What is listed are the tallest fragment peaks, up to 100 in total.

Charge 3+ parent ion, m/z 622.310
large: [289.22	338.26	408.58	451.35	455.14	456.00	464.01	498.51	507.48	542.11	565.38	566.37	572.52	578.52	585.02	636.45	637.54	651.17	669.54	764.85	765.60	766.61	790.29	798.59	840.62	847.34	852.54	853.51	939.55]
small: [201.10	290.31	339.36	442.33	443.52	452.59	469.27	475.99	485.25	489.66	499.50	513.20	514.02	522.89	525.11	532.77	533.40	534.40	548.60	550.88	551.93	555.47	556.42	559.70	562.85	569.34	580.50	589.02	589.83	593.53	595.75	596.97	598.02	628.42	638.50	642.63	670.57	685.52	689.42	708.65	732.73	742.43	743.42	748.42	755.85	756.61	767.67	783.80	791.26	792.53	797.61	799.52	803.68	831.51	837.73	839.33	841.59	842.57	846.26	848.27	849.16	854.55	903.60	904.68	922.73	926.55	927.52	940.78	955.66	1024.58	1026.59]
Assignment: AVDRLNEQSSEANLYR - 99%
Formula: C77H125N25O29
Calculated mass: 1863.9075 Da
Share of listed intensity explained: 36%
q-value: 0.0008
Observed mass: 1863.908 Da
Order not fixed by the main ion series: A1-D3
What each peak is: y2 (338.26), y3 (451.35), y4 (565.38), y5 (636.45), y6 (765.60), y7 (852.54), y8 (939.55), y9(2+) (534.40), y13(2+) (790.29), b4 (442.33), b5 (555.47), b6 (669.54), b7 (798.59), b8 (926.55), b8(2+) (464.01), b9(2+) (507.48), b10(2+) (550.88), b12(2+) (651.17), b14(2+) (764.85), b15(2+) (846.26), y6-17 (748.42), b9-18(2+) (498.51), y6 iso1 (766.61), b7 iso1 (799.52), b8 iso1 (927.52)

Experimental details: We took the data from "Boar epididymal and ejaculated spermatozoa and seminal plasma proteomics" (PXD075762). The biological material was derived from Sus scrofa domesticus. Recorded for this sample: strain: Pietrain; material: ejaculated spermatozoa; health: mature fertile; fraction: gel band 18; extract: SDS extraction, SDS-PAGE in-gel tryptic digest. The digest was prepared with trypsin. Spectra were acquired by CID fragmentation; the instrument was LTQ Orbitrap Velos. Fragment tolerance: 0.5 m/z.